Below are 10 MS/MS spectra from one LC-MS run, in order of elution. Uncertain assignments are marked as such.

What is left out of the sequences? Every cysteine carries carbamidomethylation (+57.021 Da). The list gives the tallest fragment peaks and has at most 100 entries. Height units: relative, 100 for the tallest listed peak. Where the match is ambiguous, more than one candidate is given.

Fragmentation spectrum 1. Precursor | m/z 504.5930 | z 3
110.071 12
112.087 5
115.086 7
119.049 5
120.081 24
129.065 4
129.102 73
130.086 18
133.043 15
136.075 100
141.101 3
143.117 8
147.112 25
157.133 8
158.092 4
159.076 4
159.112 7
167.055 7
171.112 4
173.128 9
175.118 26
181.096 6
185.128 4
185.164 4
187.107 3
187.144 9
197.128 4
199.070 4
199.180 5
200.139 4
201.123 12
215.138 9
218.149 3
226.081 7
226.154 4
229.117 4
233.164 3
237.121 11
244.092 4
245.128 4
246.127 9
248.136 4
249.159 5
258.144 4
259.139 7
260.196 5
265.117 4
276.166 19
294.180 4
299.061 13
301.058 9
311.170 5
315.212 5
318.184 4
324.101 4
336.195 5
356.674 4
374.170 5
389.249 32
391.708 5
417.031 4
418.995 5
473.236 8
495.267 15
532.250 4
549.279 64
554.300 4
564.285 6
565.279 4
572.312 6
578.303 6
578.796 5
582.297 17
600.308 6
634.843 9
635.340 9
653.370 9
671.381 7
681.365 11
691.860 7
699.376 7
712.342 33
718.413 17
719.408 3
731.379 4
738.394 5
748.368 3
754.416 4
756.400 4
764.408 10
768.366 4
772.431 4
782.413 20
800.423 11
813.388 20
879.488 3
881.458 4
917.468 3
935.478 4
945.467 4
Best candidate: ENVR(+14.02)SVTYCITR
Probability correct: 0.80
Peak labels: {"y1 +R": 175.118, "y2 +T": 276.166, "y3 +I": 389.249, "y4 +C": 549.279, "y5 +Y": 712.342, "y5^2": 356.674, "y6 +T": 813.388, "y10^2": 634.843, "y11^2 +N": 691.860, "b2 +EN": 244.092, "b5 +VR(+14.02)S": 600.308, "b6 +V": 699.376, "b7 +T": 800.423, "y1-NH3": 158.092, "y2-NH3": 259.139, "y4-NH3": 532.250, "b2-H2O": 226.081, "b4-H2O": 495.267, "b4-H2O^2": 248.136, "b5-H2O": 582.297, "b6-H2O": 681.365, "b7-H2O": 782.413, "b7-H2O^2": 391.708, "b8-H2O": 945.467, "b8-H2O^2": 473.236, "a5": 572.312, "a6": 671.381, "a7": 772.431, "internal SV-CO": 159.112, "internal VT-CO": 173.128, "internal SV": 187.107, "internal IT-CO": 187.144, "internal IT-H2O": 197.128, "internal VT": 201.123, "internal IT": 215.138, "internal TY-CO": 237.121, "internal TY": 265.117, "internal YC": 324.101, "imm(R-NH3)": 112.087, "imm(C(cam))": 133.043, "imm(Y)": 136.075, "y10^2 isotope": 635.340}

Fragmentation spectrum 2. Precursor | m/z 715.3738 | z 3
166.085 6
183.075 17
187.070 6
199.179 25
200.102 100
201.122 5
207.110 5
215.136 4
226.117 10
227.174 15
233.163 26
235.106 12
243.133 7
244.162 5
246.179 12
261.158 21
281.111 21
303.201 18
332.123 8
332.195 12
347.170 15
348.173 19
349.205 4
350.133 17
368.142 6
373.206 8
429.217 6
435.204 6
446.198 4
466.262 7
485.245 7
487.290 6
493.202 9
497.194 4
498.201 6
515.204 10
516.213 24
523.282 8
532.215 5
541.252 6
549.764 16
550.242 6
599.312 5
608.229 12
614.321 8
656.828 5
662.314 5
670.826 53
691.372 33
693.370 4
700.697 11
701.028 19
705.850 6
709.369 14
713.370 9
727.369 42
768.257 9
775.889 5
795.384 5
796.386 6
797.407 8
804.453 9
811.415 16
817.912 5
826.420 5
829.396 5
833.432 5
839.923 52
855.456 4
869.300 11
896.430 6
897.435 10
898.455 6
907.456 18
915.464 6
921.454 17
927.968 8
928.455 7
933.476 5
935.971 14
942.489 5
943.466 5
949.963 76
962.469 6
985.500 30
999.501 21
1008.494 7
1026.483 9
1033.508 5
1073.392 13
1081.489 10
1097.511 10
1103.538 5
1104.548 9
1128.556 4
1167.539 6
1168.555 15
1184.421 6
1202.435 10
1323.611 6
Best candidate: TGRNPRTGEEIQ(+0.98)IPAGYGVK
Probability correct: 0.98
Calculated monoisotopic mass: 2143.1022 Da
Peak labels: {"y2 +VK": 246.179, "y3 +G": 303.201, "y4 +Y": 466.262, "y5 +G": 523.282, "y7 +PA": 691.372, "y8 +I": 804.453, "y17^2": 915.464, "b4": 429.217, "b9^2": 485.245, "b10^2 +E": 549.764, "b12^2 +IQ(+0.98)": 670.826, "b13^2 +I": 727.369, "b14^2 +P": 775.889, "b15^2 +A": 811.415, "b16^2 +G": 839.923, "b17^2 +Y": 921.454, "b18^2 +G": 949.963, "b19^2 +V": 999.501, "b10-NH3": 1081.489, "b10-NH3^2": 541.252, "b12-NH3": 1323.611, "b12-NH3^2": 662.314, "precursor-H2O^3": 709.369, "internal PAG": 226.117, "internal PAGYG": 446.198}

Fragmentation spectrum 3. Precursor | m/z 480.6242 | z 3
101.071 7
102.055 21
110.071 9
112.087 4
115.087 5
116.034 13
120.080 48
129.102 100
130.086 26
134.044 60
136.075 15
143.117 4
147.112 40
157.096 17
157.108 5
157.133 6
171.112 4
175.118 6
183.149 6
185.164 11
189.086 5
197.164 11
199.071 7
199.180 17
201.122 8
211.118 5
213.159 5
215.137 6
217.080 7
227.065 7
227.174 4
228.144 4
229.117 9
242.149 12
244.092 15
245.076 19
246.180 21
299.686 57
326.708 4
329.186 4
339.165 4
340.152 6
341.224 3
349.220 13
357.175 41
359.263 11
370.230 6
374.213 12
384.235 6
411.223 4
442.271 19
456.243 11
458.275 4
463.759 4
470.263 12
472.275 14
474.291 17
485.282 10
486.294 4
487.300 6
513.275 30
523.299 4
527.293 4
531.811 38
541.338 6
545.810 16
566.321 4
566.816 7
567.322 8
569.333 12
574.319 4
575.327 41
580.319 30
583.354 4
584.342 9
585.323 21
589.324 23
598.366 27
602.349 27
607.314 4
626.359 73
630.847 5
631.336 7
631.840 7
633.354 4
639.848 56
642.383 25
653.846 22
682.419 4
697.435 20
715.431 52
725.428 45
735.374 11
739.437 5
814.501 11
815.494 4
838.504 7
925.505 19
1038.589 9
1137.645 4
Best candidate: GVARE(+14.02)VVLQDIVK
Probability correct: 0.70
Runners-up: GVAR(+14.02)EVVLQDIVK (prob. 0.15)
Peak labels (best match): {"y1 +K": 147.112, "y2 +V": 246.180, "y3 +I": 359.263, "y4 +D": 474.291, "y5 +Q": 602.349, "y6 +L": 715.431, "y7 +V": 814.501, "y11^2": 642.383, "b2 +GV": 157.096, "b4 +AR": 384.235, "b5 +E(+14.02)": 527.293, "b6 +V": 626.359, "b7 +V": 725.428, "b8 +L": 838.504, "y1-NH3": 130.086, "y5-H2O": 584.342, "y5-NH3": 585.323, "b11-NH3^2": 589.324, "a2": 129.102, "a6": 598.366, "a7": 697.435, "internal LQD": 357.175, "internal VLQD": 456.243, "imm(Q)": 101.071, "imm(R-NH3)": 112.087}

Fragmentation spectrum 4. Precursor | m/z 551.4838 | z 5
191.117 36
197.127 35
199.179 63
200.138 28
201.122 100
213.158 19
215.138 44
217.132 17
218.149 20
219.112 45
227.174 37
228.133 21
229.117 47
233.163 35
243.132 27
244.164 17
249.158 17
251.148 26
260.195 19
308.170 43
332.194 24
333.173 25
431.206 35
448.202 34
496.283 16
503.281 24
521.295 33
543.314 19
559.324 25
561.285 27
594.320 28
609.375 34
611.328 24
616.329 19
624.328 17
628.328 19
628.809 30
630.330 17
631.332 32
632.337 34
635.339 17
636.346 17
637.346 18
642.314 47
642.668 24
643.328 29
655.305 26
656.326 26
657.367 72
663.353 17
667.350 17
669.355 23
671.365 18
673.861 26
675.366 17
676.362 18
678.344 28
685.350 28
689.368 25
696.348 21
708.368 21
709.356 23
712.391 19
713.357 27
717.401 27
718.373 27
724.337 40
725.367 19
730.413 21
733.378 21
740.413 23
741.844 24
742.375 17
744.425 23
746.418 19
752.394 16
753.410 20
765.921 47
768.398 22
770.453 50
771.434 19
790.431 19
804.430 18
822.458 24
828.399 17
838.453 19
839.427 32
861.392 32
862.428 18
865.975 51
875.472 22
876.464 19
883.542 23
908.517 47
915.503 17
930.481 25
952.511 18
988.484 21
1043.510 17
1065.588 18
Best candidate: VAHIEYDPNRTAN(+0.98)IALLHYIDGEK
Probability correct: 0.50
Runners-up: VAHIEYDPN(+0.98)RTANIALLHYIDGEK (prob. 0.35)
Peak labels (best match): {"y3 +GEK": 333.173, "y4 +D": 448.202, "y5 +I": 561.285, "y6 +Y": 724.337, "y7 +H": 861.392, "y7^2": 431.206, "y11^2": 636.346, "y17^3": 642.668, "b3 +VAH": 308.170, "b6 +IEY": 713.357, "b13^2": 741.844, "y12-NH3^2": 685.350}

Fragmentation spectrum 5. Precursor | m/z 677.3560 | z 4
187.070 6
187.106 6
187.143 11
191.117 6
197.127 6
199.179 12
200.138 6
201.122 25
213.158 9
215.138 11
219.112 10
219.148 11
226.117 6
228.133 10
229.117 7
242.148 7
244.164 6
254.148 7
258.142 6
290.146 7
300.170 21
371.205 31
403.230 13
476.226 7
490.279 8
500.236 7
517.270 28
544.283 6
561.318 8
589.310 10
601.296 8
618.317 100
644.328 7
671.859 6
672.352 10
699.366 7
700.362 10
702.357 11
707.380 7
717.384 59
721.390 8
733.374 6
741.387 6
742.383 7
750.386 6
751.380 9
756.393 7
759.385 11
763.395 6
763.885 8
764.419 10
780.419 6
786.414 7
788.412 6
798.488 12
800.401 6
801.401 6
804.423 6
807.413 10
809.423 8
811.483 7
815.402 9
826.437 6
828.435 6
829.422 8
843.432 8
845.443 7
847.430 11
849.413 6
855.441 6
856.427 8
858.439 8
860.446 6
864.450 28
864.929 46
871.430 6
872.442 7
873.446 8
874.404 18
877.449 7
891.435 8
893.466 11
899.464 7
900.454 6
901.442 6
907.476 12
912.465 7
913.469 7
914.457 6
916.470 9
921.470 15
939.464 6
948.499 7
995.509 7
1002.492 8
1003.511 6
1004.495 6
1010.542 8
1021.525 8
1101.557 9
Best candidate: AMTERLGDKVQLVGDDLFVTNVER via the M+1 peak
Probability correct: 0.99
Calculated monoisotopic mass: 2704.3854 Da
Peak labels: {"y3 +VER": 403.230, "y4 +N": 517.270, "y5 +T": 618.317, "y6 +V": 717.384, "y7 +F": 864.450, "b6": 702.357, "b8 +GD": 874.404, "b9 +K": 1002.492, "b10 +V": 1101.557, "b12^2 +QL": 671.859, "b13^2 +V": 721.390, "b15^2 +GD": 807.413, "b16^2 +D": 864.929, "b17^2 +L": 921.470, "y5-NH3": 601.296, "y6-NH3": 700.362, "y7-NH3": 847.430, "b14-NH3^2": 741.387, "b17-H2O^2": 912.465, "internal VQ-CO": 200.138, "internal VT": 201.122, "internal LV": 213.158, "internal VQ": 228.133, "internal DL": 229.117, "internal QL": 242.148}

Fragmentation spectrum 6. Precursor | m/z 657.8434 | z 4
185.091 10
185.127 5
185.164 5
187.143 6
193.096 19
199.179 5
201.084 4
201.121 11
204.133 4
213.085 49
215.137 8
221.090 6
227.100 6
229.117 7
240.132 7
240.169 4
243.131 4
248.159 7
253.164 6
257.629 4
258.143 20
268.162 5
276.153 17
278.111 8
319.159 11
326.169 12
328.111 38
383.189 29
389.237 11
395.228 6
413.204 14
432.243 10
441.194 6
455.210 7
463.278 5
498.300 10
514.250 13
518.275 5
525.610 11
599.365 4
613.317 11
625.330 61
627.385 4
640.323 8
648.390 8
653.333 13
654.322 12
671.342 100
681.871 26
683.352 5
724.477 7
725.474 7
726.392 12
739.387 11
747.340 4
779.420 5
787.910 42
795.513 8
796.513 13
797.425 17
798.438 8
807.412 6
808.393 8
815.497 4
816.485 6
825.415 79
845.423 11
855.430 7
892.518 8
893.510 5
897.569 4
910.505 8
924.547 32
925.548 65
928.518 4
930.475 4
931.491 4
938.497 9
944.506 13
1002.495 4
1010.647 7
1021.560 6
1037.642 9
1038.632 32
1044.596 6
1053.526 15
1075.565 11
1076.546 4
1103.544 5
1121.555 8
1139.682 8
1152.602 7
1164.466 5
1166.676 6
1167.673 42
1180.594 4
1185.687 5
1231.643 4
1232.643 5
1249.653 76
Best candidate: QRITGDPGIDPDIPMELRVEFTK via the M+1 peak
Probability correct: 0.99
Calculated monoisotopic mass: 2626.3425 Da
Peak labels: {"y2 +TK": 248.159, "y3 +F": 395.228, "y7": 892.518, "y8 +E": 1021.560, "y9 +M": 1152.602, "y10 +P": 1249.653, "y10^2": 625.330, "y11^2 +I": 681.871, "y12^2 +D": 739.387, "y13^2 +P": 787.910, "y13^3": 525.610, "y14^2 +D": 845.423, "y16^2 +GI": 930.475, "b6": 671.342, "b8 +PG": 825.415, "b9 +I": 938.497, "b10 +D": 1053.526, "y10-H2O": 1231.643, "b6-NH3": 654.322, "b8-H2O": 807.412, "b8-NH3": 808.393, "a8": 797.425, "a9": 910.505, "precursor-NH3^4": 653.333, "internal PGI": 268.162, "internal IDP": 326.169, "internal DPD": 328.111, "internal DPGI": 383.189, "internal IDPD": 441.194, "internal ELRV": 498.300, "internal PMELRV": 726.392, "y10-H2O isotope": 1232.643}

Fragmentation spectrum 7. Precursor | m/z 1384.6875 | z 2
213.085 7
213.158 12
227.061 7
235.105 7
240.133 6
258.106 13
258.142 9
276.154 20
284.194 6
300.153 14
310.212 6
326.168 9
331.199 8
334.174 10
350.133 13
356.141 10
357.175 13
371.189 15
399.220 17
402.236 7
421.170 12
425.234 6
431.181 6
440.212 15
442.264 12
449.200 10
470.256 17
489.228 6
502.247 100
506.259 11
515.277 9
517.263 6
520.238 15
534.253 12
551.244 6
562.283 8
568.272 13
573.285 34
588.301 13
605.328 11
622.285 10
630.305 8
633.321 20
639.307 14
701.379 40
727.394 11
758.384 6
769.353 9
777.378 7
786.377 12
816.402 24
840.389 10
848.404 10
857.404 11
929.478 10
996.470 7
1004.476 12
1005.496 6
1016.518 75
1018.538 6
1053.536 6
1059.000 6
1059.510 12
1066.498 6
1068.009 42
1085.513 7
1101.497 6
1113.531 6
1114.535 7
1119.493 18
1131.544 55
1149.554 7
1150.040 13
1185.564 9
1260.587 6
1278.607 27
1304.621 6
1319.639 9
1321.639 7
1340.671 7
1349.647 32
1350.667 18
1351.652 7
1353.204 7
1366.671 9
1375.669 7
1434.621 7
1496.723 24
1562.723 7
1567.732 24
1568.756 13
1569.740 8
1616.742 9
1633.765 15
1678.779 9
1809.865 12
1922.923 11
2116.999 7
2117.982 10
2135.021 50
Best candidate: VLADAYPDLNQAFAFDSIDKAPEEK via the M+1 peak
Probability correct: 0.90
Calculated monoisotopic mass: 2766.3388 Da
Peak labels: {"y2 +EK": 276.154, "y4 +PE": 502.247, "y5 +A": 573.285, "y6 +K": 701.379, "y7 +D": 816.402, "y8 +I": 929.478, "y9 +S": 1016.518, "y10 +D": 1131.544, "y11 +F": 1278.607, "y12 +A": 1349.647, "y13 +F": 1496.723, "y14 +A": 1567.732, "y15^2 +Q": 848.404, "y16 +N": 1809.865, "y17 +L": 1922.923, "y19 +PD": 2135.021, "y19^2": 1068.009, "y20^2 +Y": 1149.554, "b2 +VL": 213.158, "b3 +A": 284.194, "b4 +D": 399.220, "b5 +A": 470.256, "b6 +Y": 633.321, "y2-H2O": 258.142, "y10-H2O": 1113.531, "y10-NH3": 1114.535, "y11-H2O": 1260.587, "y15-NH3": 1678.779, "y19-H2O": 2116.999, "y19-NH3": 2117.982, "y19-H2O^2": 1059.000, "y19-NH3^2": 1059.510, "a5": 442.264, "a6": 605.328, "precursor-NH3^2": 1375.669, "internal PD": 213.085, "internal AY": 235.105, "internal ADA": 258.106, "internal LAD": 300.153, "internal PDL": 326.168, "internal DAY": 350.133, "internal PEE": 356.141, "internal LADA": 371.189, "internal ADAY": 421.170, "internal PDLN": 440.212, "internal YPDL": 489.228, "internal PDLNQ": 568.272, "internal PDLNQA": 639.307}

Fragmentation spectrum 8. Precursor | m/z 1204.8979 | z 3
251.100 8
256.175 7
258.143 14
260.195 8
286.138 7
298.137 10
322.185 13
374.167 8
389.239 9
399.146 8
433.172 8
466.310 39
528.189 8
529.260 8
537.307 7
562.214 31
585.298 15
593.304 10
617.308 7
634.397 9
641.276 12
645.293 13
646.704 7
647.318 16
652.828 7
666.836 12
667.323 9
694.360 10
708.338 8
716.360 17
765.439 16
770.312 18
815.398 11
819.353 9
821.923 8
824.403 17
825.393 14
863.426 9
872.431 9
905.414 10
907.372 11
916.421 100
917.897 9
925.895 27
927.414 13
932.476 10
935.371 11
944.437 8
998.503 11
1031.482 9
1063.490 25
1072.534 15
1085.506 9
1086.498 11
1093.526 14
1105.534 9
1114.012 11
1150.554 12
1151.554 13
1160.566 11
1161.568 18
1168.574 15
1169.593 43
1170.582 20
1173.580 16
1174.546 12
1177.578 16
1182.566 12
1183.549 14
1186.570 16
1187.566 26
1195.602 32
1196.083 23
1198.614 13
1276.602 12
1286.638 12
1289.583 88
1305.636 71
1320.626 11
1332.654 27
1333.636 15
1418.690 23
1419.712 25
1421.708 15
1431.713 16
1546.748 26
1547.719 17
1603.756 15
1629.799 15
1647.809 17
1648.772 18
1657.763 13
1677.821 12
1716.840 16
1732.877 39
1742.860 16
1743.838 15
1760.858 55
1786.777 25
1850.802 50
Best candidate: RVPLPAMTSTDYVN(+0.98)TIPTSM(+15.99)EPEFPGDEEIEK via the M+2 peak
Probability correct: 0.90
Calculated monoisotopic mass: 3609.6742 Da
Peak labels: {"y3 +IEK": 389.239, "y5 +EE": 647.318, "y7 +GD": 819.353, "y8 +P": 916.421, "y9 +F": 1063.490, "y11 +PE": 1289.583, "y11^2": 645.293, "y16": 1850.802, "y16^2": 925.895, "b2 +RV": 256.175, "b4 +PL": 466.310, "b6 +PA": 634.397, "b7 +M": 765.439, "b11": 1169.593, "b11^2": 585.298, "b12 +Y": 1332.654, "b12^2": 666.836, "b13 +V": 1431.713, "b13^2": 716.360, "b14 +N(+0.98)": 1546.748, "b15 +T": 1647.809, "b15^2": 824.403, "b16 +I": 1760.858, "b21^2": 1161.568, "y2-H2O": 258.143, "b15-H2O": 1629.799, "b15-H2O^2": 815.398, "b16-H2O": 1742.860, "b16-NH3": 1743.838, "b16-NH3^2": 872.431, "a16": 1732.877, "internal PTS": 286.138, "internal PEF": 374.167, "internal PGDE": 399.146, "internal PTSM(+15.99)": 433.172, "internal PGDEE": 528.189, "internal PTSM(+15.99)E": 562.214, "internal PGDEEI": 641.276}

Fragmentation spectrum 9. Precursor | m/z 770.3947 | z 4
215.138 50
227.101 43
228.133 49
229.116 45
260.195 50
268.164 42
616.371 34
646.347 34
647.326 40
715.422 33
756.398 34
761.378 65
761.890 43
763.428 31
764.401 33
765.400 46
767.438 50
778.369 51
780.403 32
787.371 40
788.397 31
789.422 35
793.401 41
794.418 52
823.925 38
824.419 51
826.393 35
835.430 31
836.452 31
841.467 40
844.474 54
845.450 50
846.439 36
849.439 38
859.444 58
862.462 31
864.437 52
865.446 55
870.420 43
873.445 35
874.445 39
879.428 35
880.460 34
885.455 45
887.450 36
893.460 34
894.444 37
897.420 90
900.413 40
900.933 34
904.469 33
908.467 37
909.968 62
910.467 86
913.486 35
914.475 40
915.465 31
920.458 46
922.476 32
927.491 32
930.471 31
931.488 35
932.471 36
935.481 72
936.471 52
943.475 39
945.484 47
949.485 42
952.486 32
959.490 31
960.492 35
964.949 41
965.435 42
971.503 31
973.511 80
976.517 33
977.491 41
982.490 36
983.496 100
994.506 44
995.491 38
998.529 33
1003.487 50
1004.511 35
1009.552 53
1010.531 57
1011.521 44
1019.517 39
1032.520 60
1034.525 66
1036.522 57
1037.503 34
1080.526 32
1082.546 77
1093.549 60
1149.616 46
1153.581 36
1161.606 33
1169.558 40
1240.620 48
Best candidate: APVPTGSATDLTFTASRETTVEEVNEILK via the M+2 peak
Probability correct: 0.90
Calculated monoisotopic mass: 3075.5612 Da
Peak labels: {"y2 +LK": 260.195, "y5 +NEI": 616.371, "y6 +V": 715.422, "y7 +E": 844.474, "y8 +E": 973.511, "y13^2": 780.403, "y14^2 +S": 823.925, "y15^2 +A": 859.444, "y16^2 +T": 909.968, "y17^2 +F": 983.496, "b3 +APV": 268.164, "b10": 897.420, "b11 +L": 1010.531, "b19^2": 952.486, "b9-H2O": 764.401, "b10-H2O": 879.428, "b12-H2O": 1093.549, "b13-H2O": 1240.620, "b19-H2O^2": 943.475, "precursor-H2O^4": 765.400, "y16^2 isotope": 910.467}

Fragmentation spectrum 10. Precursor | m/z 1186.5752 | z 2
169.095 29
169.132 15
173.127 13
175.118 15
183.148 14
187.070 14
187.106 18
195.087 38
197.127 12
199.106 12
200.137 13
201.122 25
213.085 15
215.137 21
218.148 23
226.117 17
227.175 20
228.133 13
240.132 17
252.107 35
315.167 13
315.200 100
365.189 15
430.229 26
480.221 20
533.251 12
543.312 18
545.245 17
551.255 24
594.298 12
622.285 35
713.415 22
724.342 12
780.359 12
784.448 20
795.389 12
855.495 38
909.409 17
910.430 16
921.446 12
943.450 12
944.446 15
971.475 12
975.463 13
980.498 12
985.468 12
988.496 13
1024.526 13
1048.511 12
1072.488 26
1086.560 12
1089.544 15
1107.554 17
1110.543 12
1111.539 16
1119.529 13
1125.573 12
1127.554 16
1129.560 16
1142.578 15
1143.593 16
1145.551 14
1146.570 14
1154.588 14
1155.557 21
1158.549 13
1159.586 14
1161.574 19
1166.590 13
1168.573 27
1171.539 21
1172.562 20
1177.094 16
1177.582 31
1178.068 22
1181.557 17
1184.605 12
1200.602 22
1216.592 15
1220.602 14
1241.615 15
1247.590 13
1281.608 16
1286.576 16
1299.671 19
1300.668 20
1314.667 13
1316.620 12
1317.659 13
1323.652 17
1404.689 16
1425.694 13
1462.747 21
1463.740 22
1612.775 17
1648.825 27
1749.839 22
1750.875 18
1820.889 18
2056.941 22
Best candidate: GHGLDAATGEYVDMVAAGIIDPAK via the M+1 peak
Probability correct: 0.90
Calculated monoisotopic mass: 2370.1526 Da
Peak labels: {"y2 +AK": 218.148, "y3 +P": 315.200, "y4 +D": 430.229, "y5 +I": 543.312, "y7 +GI": 713.415, "y8 +A": 784.448, "y9 +A": 855.495, "y14": 1462.747, "y16 +GE": 1648.825, "y17 +T": 1749.839, "y18 +A": 1820.889, "b2 +GH": 195.087, "b3 +G": 252.107, "b4 +L": 365.189, "b5 +D": 480.221, "b6 +A": 551.255, "b7 +A": 622.285, "b9 +TG": 780.359, "b10 +E": 909.409, "b11 +Y": 1072.488, "b12 +V": 1171.539, "b13 +D": 1286.576, "b20^2": 971.475, "b21 +D": 2056.941, "y2-H2O": 200.137, "y2-NH3": 201.122, "b6-H2O": 533.251, "a7": 594.298, "precursor-H2O^2": 1177.094, "precursor-NH3^2": 1177.582, "y14 isotope": 1463.740}

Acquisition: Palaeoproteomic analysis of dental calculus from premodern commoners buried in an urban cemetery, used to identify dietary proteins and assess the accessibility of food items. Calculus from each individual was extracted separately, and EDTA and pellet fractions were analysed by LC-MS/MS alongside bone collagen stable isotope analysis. Sample details: organism: Homo sapiens; material: dental calculus (archaeological). The enzyme used for digestion was trypsin. The peptide ions were fragmented by HCD; the mass spectrometer was Q Exactive Plus.